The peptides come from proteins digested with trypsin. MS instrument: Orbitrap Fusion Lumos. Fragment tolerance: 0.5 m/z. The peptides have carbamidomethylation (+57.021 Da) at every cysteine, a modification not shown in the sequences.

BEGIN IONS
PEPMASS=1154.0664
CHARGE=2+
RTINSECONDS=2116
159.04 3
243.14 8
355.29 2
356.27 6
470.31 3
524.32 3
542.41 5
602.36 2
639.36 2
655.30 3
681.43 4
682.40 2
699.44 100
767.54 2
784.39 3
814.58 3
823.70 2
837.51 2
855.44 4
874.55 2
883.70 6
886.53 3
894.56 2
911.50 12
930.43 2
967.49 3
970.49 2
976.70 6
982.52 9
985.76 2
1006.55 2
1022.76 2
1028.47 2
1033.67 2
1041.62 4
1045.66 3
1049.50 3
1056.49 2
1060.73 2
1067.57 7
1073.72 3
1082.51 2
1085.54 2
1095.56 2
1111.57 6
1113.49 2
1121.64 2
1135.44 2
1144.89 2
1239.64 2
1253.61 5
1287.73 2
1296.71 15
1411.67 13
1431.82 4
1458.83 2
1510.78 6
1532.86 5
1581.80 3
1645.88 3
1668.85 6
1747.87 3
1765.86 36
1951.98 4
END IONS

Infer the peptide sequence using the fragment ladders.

The precursor has m/z 1154.0664 and charge 2+, which gives a neutral mass of 2306.118 Da.

y series (read from the C-terminus; start 19.018, water plus a proton):
y? 602.36: +583.34 = an unresolved gap
y? 699.44: +97.08 = P
y? 814.58: +115.14 = D
y? 911.50: +96.92 = P
y? 982.52: +71.02 = A
y? 1111.57: +129.05 = E
y? 1239.64: +128.07 = K/Q
y? 1296.71: +57.07 = G
y? 1411.67: +114.96 = D
y? 1510.78: +99.11 = V
y? 1581.80: +71.02 = A
y? 1668.85: +87.05 = S
y? 1765.86: +97.01 = P
y? 1951.98: +186.12 = W
MH+ - last y ion: 355.15 = an unresolved gap

For the b series, read from the N-terminus and start from a proton (1.007):
b2 243.14: +242.13 = a gap (could be E + L/I, or K/Q + N, in either order)
b3 356.27: +113.13 = L/I
b4 542.41: +186.14 = W
b5 639.36: +96.95 = P

Putting the steps together: [242.13 Da]LWPSAVDG(K/Q)EAPDP[583.34 Da]. This is not a full sequence. L is written for L/I.

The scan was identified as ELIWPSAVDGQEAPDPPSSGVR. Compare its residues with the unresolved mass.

Gap 242.13 -> EL (242.127)
Gap 583.34 -> PSSGVR (583.308)
Peptide mass: 2306.118 Da (calculated).

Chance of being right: 0.99
Peak labels: 602.36 -> y6; 699.44 -> y7 +P; 814.58 -> y8 +D; 911.50 -> y9 +P; 982.52 -> y10 +A; 1111.57 -> y11 +E; 1239.64 -> y12 +Q; 1296.71 -> y13 +G; 1411.67 -> y14 +D; 1510.78 -> y15 +V; 1581.80 -> y16 +A; 1668.85 -> y17 +S; 1765.86 -> y18 +P; 883.70 -> y18(2+); 1951.98 -> y19 +W; 976.70 -> y19(2+); 243.14 -> b2 +EL; 356.27 -> b3 +I; 542.41 -> b4 +W; 639.36 -> b5 +P; 681.43 -> y7-H2O; 894.56 -> y9-NH3; 1747.87 -> y18-H2O; 874.55 -> y18-H2O(2+); 967.49 -> y19-H2O(2+); 524.32 -> b4-H2O; 159.04 -> imm(W)